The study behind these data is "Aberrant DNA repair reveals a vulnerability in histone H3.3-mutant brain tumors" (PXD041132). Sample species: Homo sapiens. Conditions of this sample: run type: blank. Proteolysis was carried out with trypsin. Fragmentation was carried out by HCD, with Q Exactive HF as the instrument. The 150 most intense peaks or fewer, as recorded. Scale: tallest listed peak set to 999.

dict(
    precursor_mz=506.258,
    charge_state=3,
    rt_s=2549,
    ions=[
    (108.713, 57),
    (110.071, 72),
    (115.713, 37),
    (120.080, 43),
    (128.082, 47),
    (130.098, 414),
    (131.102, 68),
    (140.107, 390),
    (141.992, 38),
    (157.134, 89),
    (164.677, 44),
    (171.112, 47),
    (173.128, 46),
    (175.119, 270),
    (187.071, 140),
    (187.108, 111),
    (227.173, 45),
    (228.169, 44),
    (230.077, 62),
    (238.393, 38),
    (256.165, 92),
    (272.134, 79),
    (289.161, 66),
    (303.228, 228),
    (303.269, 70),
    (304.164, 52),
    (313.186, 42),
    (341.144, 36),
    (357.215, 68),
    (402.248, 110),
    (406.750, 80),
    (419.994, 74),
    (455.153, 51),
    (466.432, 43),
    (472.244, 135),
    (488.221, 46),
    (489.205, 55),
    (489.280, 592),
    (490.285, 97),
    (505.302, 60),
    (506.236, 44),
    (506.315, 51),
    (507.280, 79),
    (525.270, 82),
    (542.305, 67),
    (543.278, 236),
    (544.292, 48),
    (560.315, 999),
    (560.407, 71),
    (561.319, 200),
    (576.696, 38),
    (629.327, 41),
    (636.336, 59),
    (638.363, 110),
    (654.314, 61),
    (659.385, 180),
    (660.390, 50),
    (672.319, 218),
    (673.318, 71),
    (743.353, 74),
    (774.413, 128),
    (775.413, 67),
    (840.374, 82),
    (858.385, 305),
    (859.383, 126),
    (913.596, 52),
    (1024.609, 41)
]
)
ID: (prop)-KATDAEADVASLNR
Est. probability: 0.60
Lower-ranked matches: K(prop)ATDAEADVASLNR [0.25]
Fragment ions (first sequence): y1 (175.119), y2 (289.161), y3 (402.248), y4 (489.280), y5 (560.315), y6 (659.385), y7 (774.413), b2 (256.165), b3 (357.215), b4 (472.244), b5 (543.278), b6 (672.319), b7 (743.353), b8 (858.385), y2-NH3 (272.134), y5-H2O (542.305), b5-H2O (525.270), b6-H2O (654.314), b8-H2O (840.374), a1 (157.134), a2 (228.169), int. VA (171.112), int. DA (187.071), y4 13C (490.285), y5 13C (561.319), y6 13C (660.390), b6 13C (673.318), y7 13C (775.413), b8 13C (859.383)